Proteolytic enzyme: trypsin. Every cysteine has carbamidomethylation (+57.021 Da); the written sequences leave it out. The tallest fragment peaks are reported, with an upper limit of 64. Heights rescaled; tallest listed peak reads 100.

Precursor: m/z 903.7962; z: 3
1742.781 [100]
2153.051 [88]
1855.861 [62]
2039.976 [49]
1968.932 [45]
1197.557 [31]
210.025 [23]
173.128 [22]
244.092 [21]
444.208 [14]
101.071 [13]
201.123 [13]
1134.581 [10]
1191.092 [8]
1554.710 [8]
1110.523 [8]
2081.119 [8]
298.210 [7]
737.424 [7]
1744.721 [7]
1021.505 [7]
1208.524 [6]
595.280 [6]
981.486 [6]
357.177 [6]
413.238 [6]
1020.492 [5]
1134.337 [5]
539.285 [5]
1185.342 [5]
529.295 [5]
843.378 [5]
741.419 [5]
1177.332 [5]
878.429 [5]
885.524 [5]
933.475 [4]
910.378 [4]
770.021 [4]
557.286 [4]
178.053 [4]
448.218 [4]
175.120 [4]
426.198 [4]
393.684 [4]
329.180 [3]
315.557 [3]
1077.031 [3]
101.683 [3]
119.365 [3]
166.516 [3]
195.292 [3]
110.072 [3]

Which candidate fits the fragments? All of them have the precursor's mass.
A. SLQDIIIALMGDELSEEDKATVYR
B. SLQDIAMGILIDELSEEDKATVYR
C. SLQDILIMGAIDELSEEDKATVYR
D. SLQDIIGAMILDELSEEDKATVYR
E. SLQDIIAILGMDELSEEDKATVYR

SLQDIIAILGMDELSEEDKATVYR, candidate E.

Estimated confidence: almost certain, 99%
Peak annotations:
- y15+, 1742.781
- y19+, 2153.051
- y16+, 1855.861
- y18+, 2039.976
- y17+, 1968.932
- y10+, 1197.557
- a2+, 173.128
- QD internal, 244.092
- b4+, 444.208
- imm Q, 101.071
- b2+, 201.123
- y21++, 1191.092
- y13+, 1554.710
- y9+, 1110.523
- IIA internal, 298.210
- y6+, 737.424
- y8+, 981.486
- DIIA internal, 413.238
- y18++, 1020.492
- b5-H2O+, 539.285
- a5+, 529.295
- y14++, 843.378
- b7+, 741.419
- b5+, 557.286
- y1+, 175.120
- b4-H2O+, 426.198
- b3+, 329.180
- y19++, 1077.031